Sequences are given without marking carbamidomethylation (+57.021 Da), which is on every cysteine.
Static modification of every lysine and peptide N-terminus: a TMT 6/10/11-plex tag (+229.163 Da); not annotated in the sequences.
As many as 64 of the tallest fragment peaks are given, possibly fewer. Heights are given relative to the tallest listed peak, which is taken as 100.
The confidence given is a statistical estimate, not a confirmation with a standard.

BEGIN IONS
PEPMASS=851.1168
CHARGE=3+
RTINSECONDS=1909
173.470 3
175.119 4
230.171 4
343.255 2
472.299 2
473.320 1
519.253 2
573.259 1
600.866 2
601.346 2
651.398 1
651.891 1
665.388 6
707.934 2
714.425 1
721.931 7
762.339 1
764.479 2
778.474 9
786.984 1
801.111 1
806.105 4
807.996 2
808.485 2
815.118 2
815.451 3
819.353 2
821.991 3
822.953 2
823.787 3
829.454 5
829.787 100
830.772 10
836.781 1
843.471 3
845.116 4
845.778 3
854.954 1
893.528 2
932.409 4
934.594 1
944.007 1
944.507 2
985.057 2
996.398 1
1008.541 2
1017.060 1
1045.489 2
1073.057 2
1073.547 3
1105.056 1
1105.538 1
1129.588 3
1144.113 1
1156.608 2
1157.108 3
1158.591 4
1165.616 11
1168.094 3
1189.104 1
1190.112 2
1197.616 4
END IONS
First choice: LEELEKELISM[+15.9949]NENTER
Match confidence: 0.99
Also possible: none close
Monoisotopic mass: 2550.3253 Da; Error: +1.3 ppm; Share of listed intensity explained: 64%; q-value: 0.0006; Species: Chlamydomonas reinhardtii; Neutral mass: 2550.329 Da; Order taken from the database: N12-E13, N14-E16
Marked peaks: 175.119 [y1], 230.171 [tag ion], 343.255 [b1], 472.299 [b2], 519.253 [y4], 600.866 [b6++], 601.346 [b3], 665.388 [b7++], 714.425 [b4], 721.931 [b8++], 762.339 [y6], 778.474 [b9++], 821.991 [b10++], 829.787 [precursor-CH4SO+++], 843.471 [b5], 845.116 [precursor-H2O+++], 932.409 [y8-CH4SO], 944.007 [b12-NH3++], 944.507 [b12-NH3++ isotope], 996.398 [y8], 1008.541 [b13-NH3++], 1017.060 [b13++], 1045.489 [y9-CH4SO], 1073.057 [y16-CH4SO++], 1105.056 [y16++]

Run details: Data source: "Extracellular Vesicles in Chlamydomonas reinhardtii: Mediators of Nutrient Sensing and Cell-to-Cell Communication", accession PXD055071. Taxonomy: Chlamydomonas reinhardtii. Experimental condition: material: extracellular vesicles from culture medium. Enzyme: trypsin. Spectra were acquired by HCD fragmentation; the instrument was Orbitrap Fusion.